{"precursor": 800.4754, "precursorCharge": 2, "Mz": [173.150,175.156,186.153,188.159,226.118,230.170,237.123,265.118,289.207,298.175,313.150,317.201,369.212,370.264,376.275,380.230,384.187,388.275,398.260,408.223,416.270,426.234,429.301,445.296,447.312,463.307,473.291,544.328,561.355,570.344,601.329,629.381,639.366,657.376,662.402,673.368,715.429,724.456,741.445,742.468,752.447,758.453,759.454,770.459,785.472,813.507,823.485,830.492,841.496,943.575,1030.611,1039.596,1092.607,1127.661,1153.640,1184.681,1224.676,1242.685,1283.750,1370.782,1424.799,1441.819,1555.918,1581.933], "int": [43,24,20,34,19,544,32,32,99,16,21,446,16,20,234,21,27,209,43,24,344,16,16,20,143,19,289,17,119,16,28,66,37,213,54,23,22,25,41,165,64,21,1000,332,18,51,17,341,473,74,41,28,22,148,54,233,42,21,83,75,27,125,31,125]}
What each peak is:
376.275,y(1)
447.312,y(2)
561.355,y(3)
662.402,y(4)
759.454,y(5)
830.492,y(6)
943.575,y(7)
1030.611,y(8)
1127.661,y(9)
1184.681,y(10)
1283.750,y(11)
317.201,b(1)
416.270,b(2)
473.291,b(3)
570.344,b(4)
657.376,b(5)
770.459,b(6)
841.496,b(7)
1039.596,b(9)
1153.640,b(10)
1224.676,b(11)
429.301,y(2)-H2O
544.328,y(3)-NH3
741.445,y(5)-H2O
398.260,b(2)-H2O
639.366,b(5)-H2O
752.447,b(6)-H2O
823.485,b(7)-H2O
289.207,a(1)
388.275,a(2)
445.296,a(3)
629.381,a(5)
742.468,a(6)
813.507,a(7)
298.175,int. PSL
313.150,int. PTN
369.212,int. PSLA
384.187,int. APTN
230.170,tag ion
Rank 1: [+229.1629]-SVGPSLAPTNAK[+229.1629] (confidence 50%) / [+229.1629]-SVGPSIAPTNAK[+229.1629] (confidence 50%)
The sequence fits with Ile and with Leu.

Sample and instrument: The biological material was derived from Staphylococcus aureus. Sample details: tmt mix: ticagrelor doses and temperatures (2D thermal proteome profiling). Peptides were produced with trypsin as the protease. Data acquired on Q Exactive.